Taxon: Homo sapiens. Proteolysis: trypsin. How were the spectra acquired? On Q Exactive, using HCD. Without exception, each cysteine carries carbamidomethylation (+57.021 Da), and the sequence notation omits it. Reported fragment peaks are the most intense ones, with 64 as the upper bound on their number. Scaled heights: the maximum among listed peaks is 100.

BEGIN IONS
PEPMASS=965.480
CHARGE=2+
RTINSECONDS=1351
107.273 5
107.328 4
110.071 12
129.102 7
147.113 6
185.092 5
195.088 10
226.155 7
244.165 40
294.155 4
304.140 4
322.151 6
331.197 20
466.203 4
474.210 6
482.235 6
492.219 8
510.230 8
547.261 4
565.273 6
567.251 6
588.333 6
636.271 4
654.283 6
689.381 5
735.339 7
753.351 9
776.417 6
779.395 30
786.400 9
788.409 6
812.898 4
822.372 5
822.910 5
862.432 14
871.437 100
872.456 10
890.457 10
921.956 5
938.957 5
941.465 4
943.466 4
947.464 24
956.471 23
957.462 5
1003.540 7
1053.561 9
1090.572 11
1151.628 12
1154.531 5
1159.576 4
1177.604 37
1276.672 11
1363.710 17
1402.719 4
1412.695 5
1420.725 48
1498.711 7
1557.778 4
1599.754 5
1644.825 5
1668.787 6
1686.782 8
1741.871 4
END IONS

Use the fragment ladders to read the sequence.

Neutral mass 1928.945 Da (precursor m/z 965.480, 2+).

y series (read from the C-terminus; start 19.018, water plus a proton):
y1 147.113: +128.095 = K
y2 244.165: +97.052 = P
y3 331.197: +87.032 = S
y(n) 588.333: +257.136 = a gap that could be A + W, or E + K, or R + T
y(n) 689.381: +101.048 = T
y(n) 776.417: +87.036 = S
y(n) 890.457: +114.040 = N
y(n) 1003.540: +113.083 = L/I
y(n) 1090.572: +87.032 = S
y(n) 1177.604: +87.032 = S
y(n) 1276.672: +99.068 = V
y(n) 1363.710: +87.038 = S
y(n) 1420.725: +57.015 = G
y(n) 1557.778: +137.053 = H
y(n) 1644.825: +87.047 = S
y(n) 1741.871: +97.046 = P
Beyond the last y ion, up to the whole peptide (MH+): 188.08 = a gap that could be G + M, or S + T

The b-ion series, read from the N-terminus, with a start of 1.007 (one proton):
b(n) 510.230: +509.223 = residues not identified by this step
b(n) 567.251: +57.021 = G
b(n) 654.283: +87.032 = S
b(n) 753.351: +99.068 = V
b(n) 1154.531: +401.180 = residues not identified by this step
b(n) 1599.754: +445.223 = residues not identified by this step
b(n) 1686.782: +87.028 = S
Step from the last b ion to MH+ less water: 225.16 = a gap that could be K + P

Sequence with mass gaps: [188.08 Da]PSHGSVSSLNST[257.136 Da]SPK. Any L could be I.

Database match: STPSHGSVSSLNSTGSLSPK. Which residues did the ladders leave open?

188.08 Da is ST, whose residues add up to 188.080.
257.136 Da is GSL, whose residues add up to 257.138.
Its calculated mass is 1928.944 Da, and the precursor gives 1928.945.

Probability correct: 0.99
Peaks accounted for: 110.071 (H immonium), 129.102 (y1-18), 147.113 (y1), 185.092 (int(PS)), 195.088 (int(HG)), 226.155 (y2-18), 244.165 (y2), 304.140 (int(PSH-18)), 322.151 (int(PSH)), 331.197 (y3), 466.203 (int(PSHGS)), 482.235 (a5), 492.219 (b5-18), 510.230 (b5), 565.273 (int(PSHGSV)), 567.251 (b6), 588.333 (y6), 636.271 (b7-18), 654.283 (b7), 689.381 (y7), 735.339 (b8-18), 753.351 (b8), 776.417 (y8), 779.395 (y16^2+), 822.372 (b9-18), 822.910 (y17^2+), 862.432 (y18-18^2+), 871.437 (y18^2+), 890.457 (y9), 921.956 (y19^2+), 956.471 (p-18^2+), 1003.540 (y10), 1090.572 (y11), 1154.531 (b12), 1177.604 (y12), 1276.672 (y13), 1363.710 (y14), 1402.719 (y15-18), 1420.725 (y15), 1557.778 (y16), 1599.754 (b17), 1644.825 (y17), 1668.787 (b18-18), 1686.782 (b18), 1741.871 (y18)